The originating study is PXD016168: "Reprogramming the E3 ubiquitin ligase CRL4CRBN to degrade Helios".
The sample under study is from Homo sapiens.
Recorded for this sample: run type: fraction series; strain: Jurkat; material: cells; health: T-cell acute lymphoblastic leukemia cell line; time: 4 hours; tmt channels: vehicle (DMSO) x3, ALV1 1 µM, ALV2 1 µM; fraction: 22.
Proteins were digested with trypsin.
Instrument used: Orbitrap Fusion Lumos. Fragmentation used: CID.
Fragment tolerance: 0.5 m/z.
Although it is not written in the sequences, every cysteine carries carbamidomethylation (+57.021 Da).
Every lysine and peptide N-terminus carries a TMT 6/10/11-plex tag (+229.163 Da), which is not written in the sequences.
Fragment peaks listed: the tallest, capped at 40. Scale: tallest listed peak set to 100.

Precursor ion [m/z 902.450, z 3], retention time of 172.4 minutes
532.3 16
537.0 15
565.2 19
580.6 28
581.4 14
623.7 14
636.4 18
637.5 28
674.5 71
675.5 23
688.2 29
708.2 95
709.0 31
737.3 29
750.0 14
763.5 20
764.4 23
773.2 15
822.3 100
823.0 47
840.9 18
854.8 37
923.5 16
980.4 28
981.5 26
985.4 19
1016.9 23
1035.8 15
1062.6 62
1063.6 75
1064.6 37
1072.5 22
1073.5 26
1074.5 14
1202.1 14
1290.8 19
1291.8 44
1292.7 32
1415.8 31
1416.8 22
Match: VMTIPYQPMPASSPVICAGGQ(deam)DR, 55%; VMTIPYQ(deam)PMPASSPVICAGGQDR, 5%
Assigned peaks, assuming the first:
580.6	b8 2+ or y11 2+
674.5	b4
675.5	b4 M+1
708.2	y14 2+
764.4	y7 or b12-H2O 2+
822.3	y16 2+
1016.9	y19 2+
1062.6	b7
1073.5	y10
1074.5	y10 M+1
1290.8	b9
1415.8	y14
1416.8	y14 M+1